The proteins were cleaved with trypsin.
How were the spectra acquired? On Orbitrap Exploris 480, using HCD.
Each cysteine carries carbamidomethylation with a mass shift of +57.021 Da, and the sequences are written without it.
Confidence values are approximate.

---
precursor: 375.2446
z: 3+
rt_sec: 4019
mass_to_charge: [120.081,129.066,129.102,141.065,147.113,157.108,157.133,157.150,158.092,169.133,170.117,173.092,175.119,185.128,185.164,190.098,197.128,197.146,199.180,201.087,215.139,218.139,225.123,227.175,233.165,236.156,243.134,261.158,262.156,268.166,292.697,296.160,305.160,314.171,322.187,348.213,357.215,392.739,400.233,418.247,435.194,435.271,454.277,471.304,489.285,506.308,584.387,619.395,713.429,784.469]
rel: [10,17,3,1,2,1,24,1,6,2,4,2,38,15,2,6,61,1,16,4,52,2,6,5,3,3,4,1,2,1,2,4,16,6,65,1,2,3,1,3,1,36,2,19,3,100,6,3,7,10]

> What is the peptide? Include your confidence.
LLLAELPAKR [high, 99%]

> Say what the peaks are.
157.108,y1-H2O
158.092,y1-NH3
175.119,y1
199.180,a2
227.175,b2
236.156,y4^2
292.697,y5^2
296.160,int. LAE-H2O
314.171,int. LAE
348.213,y6-H2O^2
357.215,y6^2
392.739,y7^2
454.277,y4-NH3
471.304,y4
584.387,y5
713.429,y6
784.469,y7

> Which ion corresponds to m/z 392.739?
The peak at m/z 392.739 belongs to y7^2, i.e. the last 7 residues (AELPAKR), charge 2+.

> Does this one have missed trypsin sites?
1, on the C-terminal side of K9.